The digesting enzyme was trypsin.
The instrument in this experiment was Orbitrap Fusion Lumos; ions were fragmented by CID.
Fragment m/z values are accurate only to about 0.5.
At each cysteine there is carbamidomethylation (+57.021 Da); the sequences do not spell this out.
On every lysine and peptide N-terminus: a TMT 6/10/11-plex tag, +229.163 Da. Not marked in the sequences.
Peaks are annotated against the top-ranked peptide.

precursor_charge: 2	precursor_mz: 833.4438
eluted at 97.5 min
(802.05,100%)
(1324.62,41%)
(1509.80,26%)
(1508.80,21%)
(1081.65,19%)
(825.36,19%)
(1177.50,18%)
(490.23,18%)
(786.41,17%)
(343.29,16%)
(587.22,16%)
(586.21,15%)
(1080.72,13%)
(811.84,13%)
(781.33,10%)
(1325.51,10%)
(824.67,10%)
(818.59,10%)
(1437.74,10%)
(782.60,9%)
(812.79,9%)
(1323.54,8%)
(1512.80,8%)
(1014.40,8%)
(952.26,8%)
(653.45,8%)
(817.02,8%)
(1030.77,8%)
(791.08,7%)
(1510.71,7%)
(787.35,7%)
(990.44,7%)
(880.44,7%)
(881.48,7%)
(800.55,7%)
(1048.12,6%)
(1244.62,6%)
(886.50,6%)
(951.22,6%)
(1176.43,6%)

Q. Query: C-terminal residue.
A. Arginine, i.e. R.

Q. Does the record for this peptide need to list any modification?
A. None.

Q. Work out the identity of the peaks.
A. y4 = 586.21, y6 +AE = 786.41, y9 +YQV = 1176.43, y10 +F = 1323.54, b1 +L = 343.29, b2 +F = 490.23, b4 +YQ = 781.33, b5 +V = 880.44, b3 or y10-18(2+) = 653.45, prec-18(2+) = 824.67, prec-17(2+) = 825.36, y6 M+1 = 787.35

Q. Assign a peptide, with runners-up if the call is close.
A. LFYQVAEYTFR (0.99)

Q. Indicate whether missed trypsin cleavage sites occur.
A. Count: 0.

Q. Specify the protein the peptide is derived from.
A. N-acylglucosamine 2-epimerase (RENBP, P51606), residues 348 to 358.

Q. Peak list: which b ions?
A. b1, b2, b4 and b5.